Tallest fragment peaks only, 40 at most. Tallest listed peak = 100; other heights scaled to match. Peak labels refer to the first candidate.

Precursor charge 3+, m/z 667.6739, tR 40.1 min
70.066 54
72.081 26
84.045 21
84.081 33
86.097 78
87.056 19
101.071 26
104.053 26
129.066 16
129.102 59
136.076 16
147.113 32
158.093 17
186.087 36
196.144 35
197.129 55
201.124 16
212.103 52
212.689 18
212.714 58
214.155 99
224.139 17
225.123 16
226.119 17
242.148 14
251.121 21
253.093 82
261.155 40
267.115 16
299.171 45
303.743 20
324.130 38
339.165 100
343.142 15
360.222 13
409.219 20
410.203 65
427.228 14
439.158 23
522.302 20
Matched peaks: 147.113 is y1, 261.155 is y2, 360.222 is y3, 242.148 is b2, 427.228 is b4, 129.102 is y1-H2O, 224.139 is b2-H2O, 225.123 is b2-NH3, 339.165 is b3-NH3, 409.219 is b4-H2O, 410.203 is b4-NH3, 522.302 is b5-H2O, 101.071 is a1, 214.155 is a2, 158.093 is int. NA-CO, 186.087 is int. NA, 212.103 is int. PN, 299.171 is int. INA, 343.142 is int. PNM, 70.066 is P immonium, 72.081 is V immonium, 84.045 is Q-NH3 immonium, 84.081 is K-NH3 immonium, 86.097 is L/I immonium, 87.056 is N immonium, 104.053 is M immonium
First choice: QINALPNMSDADKATAVNK, 0.90
Chemical formula: C83H141N25O30S; Explained intensity: 69%; Species: Fructobacillus tropaeoli

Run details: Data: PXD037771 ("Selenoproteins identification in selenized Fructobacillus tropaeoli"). Organism(s): Fructobacillus tropaeoli. The study examines how the lactic acid bacterium Fructobacillus tropaeoli CRL 2034 makes selenoproteins. Cells were grown with 0 or 5 ppm selenium, and their cell-free extracts were separated by size-exclusion chromatography with selenium detection by ICP-MS. The main selenium peak was then digested and analysed by shotgun proteomics. Proteolysis: trypsin. MS/MS on Q Exactive HF, fragmentation by HCD.